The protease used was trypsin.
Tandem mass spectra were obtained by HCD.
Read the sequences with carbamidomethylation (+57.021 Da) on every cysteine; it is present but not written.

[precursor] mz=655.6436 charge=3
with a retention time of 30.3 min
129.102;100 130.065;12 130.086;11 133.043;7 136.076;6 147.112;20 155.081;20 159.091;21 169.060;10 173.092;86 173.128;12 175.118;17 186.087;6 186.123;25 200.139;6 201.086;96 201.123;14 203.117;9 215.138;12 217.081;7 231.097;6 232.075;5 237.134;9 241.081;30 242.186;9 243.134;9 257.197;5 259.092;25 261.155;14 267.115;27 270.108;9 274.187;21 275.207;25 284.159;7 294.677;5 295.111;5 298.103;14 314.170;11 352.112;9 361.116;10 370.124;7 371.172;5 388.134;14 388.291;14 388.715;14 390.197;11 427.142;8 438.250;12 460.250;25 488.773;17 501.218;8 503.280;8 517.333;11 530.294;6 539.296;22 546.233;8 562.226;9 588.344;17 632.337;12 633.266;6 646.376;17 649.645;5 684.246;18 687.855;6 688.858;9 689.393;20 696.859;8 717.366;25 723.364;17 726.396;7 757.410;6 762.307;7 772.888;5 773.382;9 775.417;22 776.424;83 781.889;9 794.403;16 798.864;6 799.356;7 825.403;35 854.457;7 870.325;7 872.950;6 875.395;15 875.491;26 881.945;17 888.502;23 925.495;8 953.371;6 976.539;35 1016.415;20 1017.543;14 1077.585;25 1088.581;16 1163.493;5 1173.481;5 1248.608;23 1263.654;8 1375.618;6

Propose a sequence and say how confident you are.
QGEEEEWTTVSTKGEVR
Probability: 0.99

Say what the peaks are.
[(159.091, "imm. W"), (169.060, "b2-NH3"), (175.118, "y1"), (186.087, "b2"), (274.187, "y2"), (294.677, "y5++"), (298.103, "b3-NH3"), (370.124, "internal EEE-H2O"), (388.134, "internal EEE"), (388.715, "y7++"), (427.142, "b4-NH3"), (438.250, "y8++"), (460.250, "y4"), (488.773, "y9++"), (530.294, "y10-H2O++"), (539.296, "y10++"), (588.344, "y5"), (632.337, "y11++"), (649.645, "prec-H2O+++"), (684.246, "b6-H2O"), (687.855, "y12-H2O++"), (689.393, "y6"), (696.859, "y12++"), (776.424, "y7"), (870.325, "b7-H2O"), (875.491, "y8"), (976.539, "y9"), (1077.585, "y10"), (1263.654, "y11")]

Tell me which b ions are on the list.
b2.